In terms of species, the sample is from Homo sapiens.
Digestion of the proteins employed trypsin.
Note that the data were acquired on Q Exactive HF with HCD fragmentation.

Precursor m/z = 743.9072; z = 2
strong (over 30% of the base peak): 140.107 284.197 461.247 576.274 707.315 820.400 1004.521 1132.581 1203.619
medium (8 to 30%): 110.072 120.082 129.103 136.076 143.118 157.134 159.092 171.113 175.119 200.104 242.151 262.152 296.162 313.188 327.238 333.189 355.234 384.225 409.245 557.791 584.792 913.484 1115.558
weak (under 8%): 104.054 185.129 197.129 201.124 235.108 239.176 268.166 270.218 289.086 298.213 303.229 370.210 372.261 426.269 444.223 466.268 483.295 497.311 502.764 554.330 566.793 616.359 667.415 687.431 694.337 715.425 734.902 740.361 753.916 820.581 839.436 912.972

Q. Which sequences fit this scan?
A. LGLAQK(prop)LMDQASR, 90%

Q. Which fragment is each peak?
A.
175.119  y1
262.152  y2
333.189  y3
461.247  y4
576.274  y5
707.315  y6
820.400  y7
1004.521  y8
502.764  y8^2
1132.581  y9
566.793  y9^2
1203.619  y10
171.113  b2
284.197  b3
355.234  b4
483.295  b5
667.415  b6
444.223  y4-NH3
1115.558  y9-NH3
557.791  y9-H2O^2
466.268  b5-NH3
143.118  a2
327.238  a4
734.902  precursor-H2O^2
157.134  internal-LA-CO
185.129  internal-LA
200.104  internal-AQ
242.151  internal-GLA
270.218  internal-K(prop)L-CO
298.213  internal-K(prop)L
313.188  internal-QK(prop)
370.210  internal-GLAQ
384.225  internal-AQK(prop)
426.269  internal-QK(prop)L
497.311  internal-LAQK(prop)
104.054  imm. M

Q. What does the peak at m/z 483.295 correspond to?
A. You are looking at b5 at m/z 483.295, which corresponds to the first 5 residues (LGLAQ), charge 1+.

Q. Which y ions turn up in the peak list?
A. y1, y2, y3, y4, y5, y6, y7, y8, y9 and y10.

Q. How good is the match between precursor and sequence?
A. Calculated m/z: 743.9060; error: +1.7 ppm.

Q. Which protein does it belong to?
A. N-alpha-acetyltransferase 10 (NAA10, P41227), residues 84 to 96; number of other genes with the same peptide: 1.